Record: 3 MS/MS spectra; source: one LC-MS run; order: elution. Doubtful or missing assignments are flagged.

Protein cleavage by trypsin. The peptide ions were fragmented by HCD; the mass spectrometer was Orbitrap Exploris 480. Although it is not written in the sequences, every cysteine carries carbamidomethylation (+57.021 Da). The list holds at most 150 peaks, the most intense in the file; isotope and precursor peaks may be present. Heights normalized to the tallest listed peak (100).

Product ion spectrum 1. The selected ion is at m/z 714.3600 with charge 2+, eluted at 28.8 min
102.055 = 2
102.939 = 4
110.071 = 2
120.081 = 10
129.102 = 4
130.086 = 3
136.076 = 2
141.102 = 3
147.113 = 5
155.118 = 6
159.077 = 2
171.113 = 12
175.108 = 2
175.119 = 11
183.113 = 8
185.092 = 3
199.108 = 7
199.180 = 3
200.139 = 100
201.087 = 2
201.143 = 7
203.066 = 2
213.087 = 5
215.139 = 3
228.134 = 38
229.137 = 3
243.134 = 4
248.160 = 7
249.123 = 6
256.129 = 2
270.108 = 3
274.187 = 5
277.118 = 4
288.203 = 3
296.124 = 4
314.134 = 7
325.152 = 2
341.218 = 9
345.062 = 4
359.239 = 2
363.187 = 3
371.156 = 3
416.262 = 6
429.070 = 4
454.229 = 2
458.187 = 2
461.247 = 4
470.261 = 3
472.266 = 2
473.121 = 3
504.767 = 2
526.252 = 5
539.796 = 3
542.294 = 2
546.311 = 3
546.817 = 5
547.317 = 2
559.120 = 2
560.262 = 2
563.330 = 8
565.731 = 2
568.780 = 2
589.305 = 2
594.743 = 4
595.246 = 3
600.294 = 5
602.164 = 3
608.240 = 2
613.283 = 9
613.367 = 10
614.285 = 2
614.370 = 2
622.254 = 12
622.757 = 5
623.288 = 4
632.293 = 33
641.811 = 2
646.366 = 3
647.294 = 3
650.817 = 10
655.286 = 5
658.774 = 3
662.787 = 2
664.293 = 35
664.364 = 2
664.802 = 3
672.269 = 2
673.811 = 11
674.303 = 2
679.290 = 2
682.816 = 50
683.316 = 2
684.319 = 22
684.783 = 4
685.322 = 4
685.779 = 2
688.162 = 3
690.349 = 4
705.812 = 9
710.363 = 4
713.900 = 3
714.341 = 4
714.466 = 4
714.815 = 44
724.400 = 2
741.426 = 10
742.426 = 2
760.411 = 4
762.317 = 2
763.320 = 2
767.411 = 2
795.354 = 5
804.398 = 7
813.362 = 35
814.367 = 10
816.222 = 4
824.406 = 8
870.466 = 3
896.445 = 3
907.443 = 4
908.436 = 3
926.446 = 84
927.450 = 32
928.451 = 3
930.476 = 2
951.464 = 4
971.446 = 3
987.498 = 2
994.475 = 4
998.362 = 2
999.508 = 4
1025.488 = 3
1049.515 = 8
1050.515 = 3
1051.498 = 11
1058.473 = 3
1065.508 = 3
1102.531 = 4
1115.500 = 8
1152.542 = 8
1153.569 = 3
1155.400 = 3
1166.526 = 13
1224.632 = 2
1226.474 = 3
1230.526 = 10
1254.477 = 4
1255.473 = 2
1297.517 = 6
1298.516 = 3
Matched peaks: no ion series assigned
Best hit: none found
Some peaks fit a peptide that may have been co-isolated: TPDGSM[+15.9949]NM[+15.9949]FGALR (2+, m/z 714.82): y1 175.12, b2 199.11, y2 288.20, b3 314.13, y3 359.24, b4 371.16, y4 416.26, b5 458.19, y5 563.33, y6 710.36, y7 824.41, y8 971.45, y9 1058.47, y10 1115.50, y11 1230.53

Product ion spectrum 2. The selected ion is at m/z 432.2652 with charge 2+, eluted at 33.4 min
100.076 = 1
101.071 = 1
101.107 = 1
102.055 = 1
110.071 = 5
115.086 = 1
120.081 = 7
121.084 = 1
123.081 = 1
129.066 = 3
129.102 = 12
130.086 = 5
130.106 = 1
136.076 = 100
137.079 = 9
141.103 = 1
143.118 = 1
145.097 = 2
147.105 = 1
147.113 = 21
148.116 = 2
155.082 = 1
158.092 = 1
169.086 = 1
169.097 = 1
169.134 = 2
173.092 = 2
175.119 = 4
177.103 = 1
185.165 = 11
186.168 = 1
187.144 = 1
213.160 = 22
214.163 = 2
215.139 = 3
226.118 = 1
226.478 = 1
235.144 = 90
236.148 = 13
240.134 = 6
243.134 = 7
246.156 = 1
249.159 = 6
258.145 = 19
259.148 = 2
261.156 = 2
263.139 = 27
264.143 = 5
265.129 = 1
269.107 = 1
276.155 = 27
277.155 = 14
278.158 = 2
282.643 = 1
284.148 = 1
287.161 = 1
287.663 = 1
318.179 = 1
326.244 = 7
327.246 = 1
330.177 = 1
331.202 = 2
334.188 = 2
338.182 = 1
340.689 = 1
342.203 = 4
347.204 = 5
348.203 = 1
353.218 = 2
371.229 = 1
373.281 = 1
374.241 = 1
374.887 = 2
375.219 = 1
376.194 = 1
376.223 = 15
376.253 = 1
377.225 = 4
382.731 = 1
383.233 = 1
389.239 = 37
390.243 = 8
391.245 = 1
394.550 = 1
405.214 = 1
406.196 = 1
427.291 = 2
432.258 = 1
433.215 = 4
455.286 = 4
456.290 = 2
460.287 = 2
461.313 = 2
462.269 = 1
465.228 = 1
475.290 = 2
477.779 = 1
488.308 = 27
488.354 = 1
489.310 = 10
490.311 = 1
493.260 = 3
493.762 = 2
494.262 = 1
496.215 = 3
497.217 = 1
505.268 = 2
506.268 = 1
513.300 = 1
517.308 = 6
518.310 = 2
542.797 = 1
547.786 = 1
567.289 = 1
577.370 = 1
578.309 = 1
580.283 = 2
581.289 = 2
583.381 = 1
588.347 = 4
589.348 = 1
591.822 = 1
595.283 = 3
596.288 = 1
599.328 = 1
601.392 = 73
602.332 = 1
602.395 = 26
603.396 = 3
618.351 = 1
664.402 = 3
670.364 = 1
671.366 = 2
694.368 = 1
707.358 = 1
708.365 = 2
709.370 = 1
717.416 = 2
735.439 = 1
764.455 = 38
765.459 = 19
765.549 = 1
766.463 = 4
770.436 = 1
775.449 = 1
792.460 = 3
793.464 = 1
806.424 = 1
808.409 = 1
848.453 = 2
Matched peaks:
147.11,y1 +K
276.16,y2 +E
389.24,y3 +I
488.31,y4 +V
601.39,y5 +L
764.46,y6 +Y
382.73,y6 2+
263.14,b2 +VY
376.22,b3 +L
475.29,b4 +V
717.42,b6 +IE
129.10,y1-H2O
130.09,y1-NH3
258.15,y2-H2O
371.23,y3-H2O
583.38,y5-H2O
235.14,a2
185.17,internal LV-CO
213.16,internal LV
215.14,internal IE-CO
243.13,internal IE
249.16,internal YL-CO
277.16,internal YL
326.24,internal LVI
342.20,internal VIE
455.29,internal LVIE
489.31,internal YLVI
101.11,imm(K)
102.06,imm(E)
136.08,imm(Y)
130.11,y1-H2O isotope
137.08,imm(Y) isotope
148.12,y1 isotope
186.17,internal LV-CO isotope
214.16,internal LV isotope
236.15,a2 isotope
259.15,y2-H2O isotope
264.14,b2 isotope
278.16,internal YL isotope
327.25,internal LVI isotope
377.23,b3 isotope
383.23,y6 2+ isotope
390.24,y3 isotope
391.25,y3 2nd isotope
456.29,internal LVIE isotope
490.31,internal YLVI isotope
602.40,y5 isotope
603.40,y5 2nd isotope
765.46,y6 isotope
766.46,y6 2nd isotope
Best hit: VYLVIEK
ID confidence: almost certain
Alternatives: none found
Order taken from the database: none

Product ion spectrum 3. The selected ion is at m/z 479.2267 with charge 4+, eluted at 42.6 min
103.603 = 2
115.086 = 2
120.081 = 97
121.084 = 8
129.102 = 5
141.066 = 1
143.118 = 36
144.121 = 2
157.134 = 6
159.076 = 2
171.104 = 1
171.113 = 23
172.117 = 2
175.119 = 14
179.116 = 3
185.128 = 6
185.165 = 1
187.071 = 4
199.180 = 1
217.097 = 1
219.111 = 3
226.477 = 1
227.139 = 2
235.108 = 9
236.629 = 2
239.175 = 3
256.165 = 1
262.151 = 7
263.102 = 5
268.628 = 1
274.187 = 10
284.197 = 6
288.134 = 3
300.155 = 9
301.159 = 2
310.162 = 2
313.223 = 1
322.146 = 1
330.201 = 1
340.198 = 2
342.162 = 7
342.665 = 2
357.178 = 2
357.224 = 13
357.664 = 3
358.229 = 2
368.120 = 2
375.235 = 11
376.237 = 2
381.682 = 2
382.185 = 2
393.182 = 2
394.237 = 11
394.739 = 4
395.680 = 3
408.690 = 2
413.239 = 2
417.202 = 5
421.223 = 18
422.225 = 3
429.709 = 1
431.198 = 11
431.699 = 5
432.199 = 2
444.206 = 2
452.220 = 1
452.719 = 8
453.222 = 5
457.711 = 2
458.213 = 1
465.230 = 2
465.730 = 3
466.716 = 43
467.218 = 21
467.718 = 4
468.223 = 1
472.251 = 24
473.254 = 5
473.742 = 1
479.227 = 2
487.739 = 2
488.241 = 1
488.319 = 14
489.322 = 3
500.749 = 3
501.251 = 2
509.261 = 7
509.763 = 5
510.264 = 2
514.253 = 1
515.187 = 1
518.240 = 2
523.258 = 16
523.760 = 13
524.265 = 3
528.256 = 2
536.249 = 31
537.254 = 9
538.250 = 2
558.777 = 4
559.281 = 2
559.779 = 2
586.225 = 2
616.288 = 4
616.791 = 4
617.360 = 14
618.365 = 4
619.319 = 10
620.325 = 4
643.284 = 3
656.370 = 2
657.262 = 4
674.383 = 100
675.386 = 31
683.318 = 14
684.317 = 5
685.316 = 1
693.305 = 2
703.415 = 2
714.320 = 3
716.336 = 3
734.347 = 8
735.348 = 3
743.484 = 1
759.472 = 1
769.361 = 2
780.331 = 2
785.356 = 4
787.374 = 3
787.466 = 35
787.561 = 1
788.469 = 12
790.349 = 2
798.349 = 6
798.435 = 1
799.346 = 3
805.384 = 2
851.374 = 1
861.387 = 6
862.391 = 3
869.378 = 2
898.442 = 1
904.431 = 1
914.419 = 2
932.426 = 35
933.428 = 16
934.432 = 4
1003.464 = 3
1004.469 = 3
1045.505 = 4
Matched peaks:
175.12,y1 +R
274.19,y2 +V
421.22,y3 +M[+15.9949]
536.25,y4 +D
268.63,y4 2+
683.32,y5 +F
342.16,y5 2+
798.35,y6 +D
869.38,y7 +A
528.26,b4
643.28,b5 +D
322.15,b5 2+
790.35,b6 +F
395.68,b6 2+
861.39,b7 +A
431.20,b7 2+
932.43,b8 +A
466.72,b8 2+
1045.51,b9 +I
523.26,b9 2+
558.78,b10 2+ +A
616.29,b11 2+ +D
357.22,y3-CH4SO
472.25,y4-CH4SO
518.24,y4-H2O
236.63,y4-CH4SO 2+
619.32,y5-CH4SO
310.16,y5-CH4SO 2+
734.35,y6-CH4SO
780.33,y6-H2O
805.38,y7-CH4SO
851.37,y7-H2O
914.42,b8-H2O
457.71,b8-H2O 2+
514.25,b9-H2O 2+
904.43,a8
479.23,prec 4+
157.13,internal AI-CO
159.08,internal AD-CO
185.13,internal AI
187.07,internal AD
219.11,internal FA
235.11,internal DF-CO
256.17,internal AAI
263.10,internal DF
300.16,internal IAD
368.12,internal DHD
515.19,internal DHDF
120.08,imm(F)
121.08,imm(F) isotope
301.16,internal IAD isotope
342.67,y5 2+ isotope
358.23,y3-CH4SO isotope
422.23,y3 isotope
431.70,b7 2+ isotope
432.20,b7 2+ 2nd isotope
458.21,b8-H2O 2+ isotope
467.22,b8 2+ isotope
467.72,b8 2+ 2nd isotope
468.22,b8 2+ 3rd isotope
473.25,y4-CH4SO isotope
523.76,b9 2+ isotope
524.27,b9 2+ 2nd isotope
537.25,y4 isotope
559.28,b10 2+ isotope
559.78,b10 2+ 2nd isotope
616.79,b11 2+ isotope
620.33,y5-CH4SO isotope
684.32,y5 isotope
685.32,y5 2nd isotope
735.35,y6-CH4SO isotope
799.35,y6 isotope
862.39,b7 isotope
933.43,b8 isotope
934.43,b8 2nd isotope
Best hit: FKDHDFAAIADFDM[+15.9949]VR
ID confidence: almost certain
Alternatives: none found
Order taken from the database: F1-H4